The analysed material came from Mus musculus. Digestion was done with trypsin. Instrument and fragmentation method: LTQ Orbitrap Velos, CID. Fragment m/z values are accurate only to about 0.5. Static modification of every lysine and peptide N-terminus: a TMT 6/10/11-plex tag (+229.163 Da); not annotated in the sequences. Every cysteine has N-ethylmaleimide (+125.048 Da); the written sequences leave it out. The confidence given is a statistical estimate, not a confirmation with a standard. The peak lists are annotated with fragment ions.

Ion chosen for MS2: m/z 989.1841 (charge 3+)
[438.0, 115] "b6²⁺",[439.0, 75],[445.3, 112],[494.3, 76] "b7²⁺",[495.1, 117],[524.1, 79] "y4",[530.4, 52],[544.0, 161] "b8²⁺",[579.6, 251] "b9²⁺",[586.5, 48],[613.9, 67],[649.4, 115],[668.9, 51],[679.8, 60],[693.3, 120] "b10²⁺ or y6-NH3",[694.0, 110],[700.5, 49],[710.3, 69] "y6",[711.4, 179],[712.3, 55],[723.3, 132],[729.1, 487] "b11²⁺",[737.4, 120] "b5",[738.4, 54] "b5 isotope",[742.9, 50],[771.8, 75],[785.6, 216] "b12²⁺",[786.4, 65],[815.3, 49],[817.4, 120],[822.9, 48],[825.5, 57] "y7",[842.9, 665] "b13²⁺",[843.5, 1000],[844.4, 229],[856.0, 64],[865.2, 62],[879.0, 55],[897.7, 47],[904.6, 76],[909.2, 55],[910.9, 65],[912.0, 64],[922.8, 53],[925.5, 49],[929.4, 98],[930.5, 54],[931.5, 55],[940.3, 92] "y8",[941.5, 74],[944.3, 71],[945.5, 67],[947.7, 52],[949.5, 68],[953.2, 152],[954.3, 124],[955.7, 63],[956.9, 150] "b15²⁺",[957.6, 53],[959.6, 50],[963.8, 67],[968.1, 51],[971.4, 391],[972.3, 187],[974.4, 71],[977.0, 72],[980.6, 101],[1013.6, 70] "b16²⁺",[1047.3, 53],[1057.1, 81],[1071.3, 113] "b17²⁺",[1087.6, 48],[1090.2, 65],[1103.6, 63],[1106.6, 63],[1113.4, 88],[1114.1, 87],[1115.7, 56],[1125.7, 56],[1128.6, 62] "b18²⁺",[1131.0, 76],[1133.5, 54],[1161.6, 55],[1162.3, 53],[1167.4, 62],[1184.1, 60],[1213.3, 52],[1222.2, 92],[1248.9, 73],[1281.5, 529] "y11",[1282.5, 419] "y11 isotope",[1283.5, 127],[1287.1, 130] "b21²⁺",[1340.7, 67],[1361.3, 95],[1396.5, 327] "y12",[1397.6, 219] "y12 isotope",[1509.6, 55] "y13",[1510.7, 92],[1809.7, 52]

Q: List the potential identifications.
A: TLPPVHLVACALDPMLDDSVMFAR
Estimated confidence: confident, 99%

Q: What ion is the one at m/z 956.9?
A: At m/z 956.9 the ion is b15²⁺, which denotes the first 15 residues (TLPPVHLVACALDPM), charge 2+.

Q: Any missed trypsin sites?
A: None.

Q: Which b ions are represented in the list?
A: b5, b6, b7, b8, b9, b11, b12, b13, b15, b16, b17, b18 and b21.

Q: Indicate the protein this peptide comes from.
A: Hormone-sensitive lipase (Lipe, P54310), residues 682 to 705.